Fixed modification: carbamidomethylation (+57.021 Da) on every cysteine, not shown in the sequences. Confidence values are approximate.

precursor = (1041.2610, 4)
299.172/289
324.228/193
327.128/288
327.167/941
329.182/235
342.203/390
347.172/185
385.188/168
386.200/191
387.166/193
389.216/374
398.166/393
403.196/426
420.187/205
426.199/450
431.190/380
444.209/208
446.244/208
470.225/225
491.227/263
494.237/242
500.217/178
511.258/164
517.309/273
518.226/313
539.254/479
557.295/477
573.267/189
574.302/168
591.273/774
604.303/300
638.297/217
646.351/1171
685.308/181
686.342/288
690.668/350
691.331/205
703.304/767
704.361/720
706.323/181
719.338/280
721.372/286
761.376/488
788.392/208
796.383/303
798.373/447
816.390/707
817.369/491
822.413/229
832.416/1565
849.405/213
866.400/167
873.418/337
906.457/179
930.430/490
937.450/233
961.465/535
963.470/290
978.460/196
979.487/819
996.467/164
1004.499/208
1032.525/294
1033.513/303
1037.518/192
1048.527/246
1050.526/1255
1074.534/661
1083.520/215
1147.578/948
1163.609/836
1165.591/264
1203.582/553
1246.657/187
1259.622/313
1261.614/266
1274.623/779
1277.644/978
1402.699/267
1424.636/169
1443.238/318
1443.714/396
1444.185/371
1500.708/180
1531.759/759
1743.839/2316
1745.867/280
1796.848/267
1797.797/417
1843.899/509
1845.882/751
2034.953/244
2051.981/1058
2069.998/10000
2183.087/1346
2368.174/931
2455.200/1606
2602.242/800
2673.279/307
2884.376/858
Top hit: IDLSQFQFALNPDAFSGQLPQTPDEKAELEADEKDVR, high, 99%
PTMs: none
Elemental formula: C183H281N47O64
Calculated mass: 4161.0178 Da
Error: -0.7 ppm
Backbone bonds with an ion: 25 of 36
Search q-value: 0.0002
Species: Verticillium dahliae
Order taken from the database: I1-L3, S4-Q5, P12-D13, G17-Q18, P20-T22, P23-D24, E30-A31, D35-R37
Peaks accounted for: [(2070.00, "y18"), (1743.84, "y15"), (2455.20, "y22"), (832.42, "b7"), (2183.09, "y19"), (1050.53, "b9"), (646.35, "y5"), (2051.98, "y18-H2O"), (1277.64, "b11"), (1147.58, "y20-NH3^2+"), (327.17, "int PQT"), (2368.17, "y21"), (1163.61, "b10"), (979.49, "b8"), (2602.24, "y23"), (1274.62, "y11"), (1531.76, "y13"), (704.36, "b6"), (1074.53, "y9"), (1203.58, "y10"), (961.47, "y8"), (761.38, "y6"), (557.30, "b5"), (398.17, "int NPDA"), (342.20, "b3"), (431.19, "int PDAF"), (389.22, "y3"), (690.67, "y18^3+"), (518.23, "int PDAFS"), (1259.62, "b11-H2O"), (2673.28, "y24"), (1033.51, "b9-NH3"), (1032.53, "b9-H2O"), (299.17, "int ALN"), (327.13, "int NPD"), (686.34, "b6-H2O"), (517.31, "y4"), (1402.70, "y12"), (491.23, "int SQFQ"), (494.24, "int FQFA"), (329.18, "int LSQ"), (470.23, "int PDEK"), (1083.52, "y19-NH3^2+"), (444.21, "int DLSQ"), (420.19, "int FSGQ"), (978.46, "y17-NH3^2+"), (386.20, "int SGQL"), (347.17, "int QFA"), (511.26, "y13^3+")]

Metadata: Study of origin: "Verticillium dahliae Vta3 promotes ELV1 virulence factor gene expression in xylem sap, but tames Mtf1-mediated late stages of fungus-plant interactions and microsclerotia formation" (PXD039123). The sample under study is from Verticillium dahliae JR2. Recorded for this sample: strain: JR2; material: mycelium; medium: potato dextrose medium; time: 5 days growth; extract: GFP-Trap pull-down eluate. Proteolysis: trypsin. What were the spectra measured on? Q Exactive HF. Charge deconvolution was applied to those fragments whose charge was readable.